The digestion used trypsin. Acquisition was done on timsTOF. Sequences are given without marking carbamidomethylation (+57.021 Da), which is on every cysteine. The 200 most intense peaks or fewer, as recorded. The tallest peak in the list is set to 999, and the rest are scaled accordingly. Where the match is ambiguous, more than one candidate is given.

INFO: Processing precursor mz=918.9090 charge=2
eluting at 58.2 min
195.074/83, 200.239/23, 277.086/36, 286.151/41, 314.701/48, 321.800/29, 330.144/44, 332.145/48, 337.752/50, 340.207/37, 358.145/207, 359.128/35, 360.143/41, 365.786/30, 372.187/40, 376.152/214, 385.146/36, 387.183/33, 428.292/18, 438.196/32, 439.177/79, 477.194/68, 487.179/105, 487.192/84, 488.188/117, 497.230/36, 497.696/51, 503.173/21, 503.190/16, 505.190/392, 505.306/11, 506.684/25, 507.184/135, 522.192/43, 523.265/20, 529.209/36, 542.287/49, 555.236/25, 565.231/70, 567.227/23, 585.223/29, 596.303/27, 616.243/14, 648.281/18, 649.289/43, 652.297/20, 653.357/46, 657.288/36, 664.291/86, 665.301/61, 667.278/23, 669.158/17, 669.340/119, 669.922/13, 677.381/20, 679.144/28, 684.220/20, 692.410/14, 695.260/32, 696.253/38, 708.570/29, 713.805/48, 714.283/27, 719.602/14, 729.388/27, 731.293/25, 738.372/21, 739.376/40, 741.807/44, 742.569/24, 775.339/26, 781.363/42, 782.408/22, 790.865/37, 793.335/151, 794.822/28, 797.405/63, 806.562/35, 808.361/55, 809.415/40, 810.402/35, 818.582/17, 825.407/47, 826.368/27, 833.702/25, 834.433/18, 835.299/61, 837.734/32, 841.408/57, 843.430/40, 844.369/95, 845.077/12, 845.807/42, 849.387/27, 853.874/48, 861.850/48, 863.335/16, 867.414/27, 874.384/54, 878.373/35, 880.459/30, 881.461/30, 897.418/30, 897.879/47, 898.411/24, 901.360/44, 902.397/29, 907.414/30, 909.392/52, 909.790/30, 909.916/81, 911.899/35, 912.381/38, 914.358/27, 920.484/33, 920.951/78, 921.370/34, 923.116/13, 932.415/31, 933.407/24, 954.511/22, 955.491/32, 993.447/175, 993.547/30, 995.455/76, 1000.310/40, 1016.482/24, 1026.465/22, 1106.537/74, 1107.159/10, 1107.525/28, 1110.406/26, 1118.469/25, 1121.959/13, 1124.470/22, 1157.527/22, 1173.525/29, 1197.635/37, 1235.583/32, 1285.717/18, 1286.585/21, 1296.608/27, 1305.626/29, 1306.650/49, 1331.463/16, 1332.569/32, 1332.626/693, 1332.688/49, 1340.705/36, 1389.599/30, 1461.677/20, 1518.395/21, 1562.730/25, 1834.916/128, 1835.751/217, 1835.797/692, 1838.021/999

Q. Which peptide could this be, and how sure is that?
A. EM[Oxidation]VEPELSIEVCEEK (99%)

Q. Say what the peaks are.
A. 277.086 [b2]; 358.145 [b3-H2O]; 376.152 [b3]; 387.183 [y3-H2O]; 487.192 [b4-H2O]; 497.230 [y8 2+]; 505.190 [b4]; 565.231 [y4]; 664.291 [y5]; 669.340 [int. PELSIE]; 731.293 [b6]; 775.339 [y6-H2O]; 793.335 [y6]; 826.368 [b7-H2O]; 844.369 [b7]; 909.916 [precursor-H2O 2+]; 993.447 [y8]; 1026.465 [b9-H2O]; 1106.537 [y9]; 1173.525 [b10]; 1235.583 [y10]; 1332.626 [y11]; 1461.677 [y12]

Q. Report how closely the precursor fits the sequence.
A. Taking 918.9157 as the calculated m/z, the error equals -7.3 ppm.

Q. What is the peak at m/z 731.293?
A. The ion observed at m/z 731.293 is b6. It represents the first 6 residues (EMVEPE), charge 1+.

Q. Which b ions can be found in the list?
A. b2, b3, b4, b6, b7 and b10.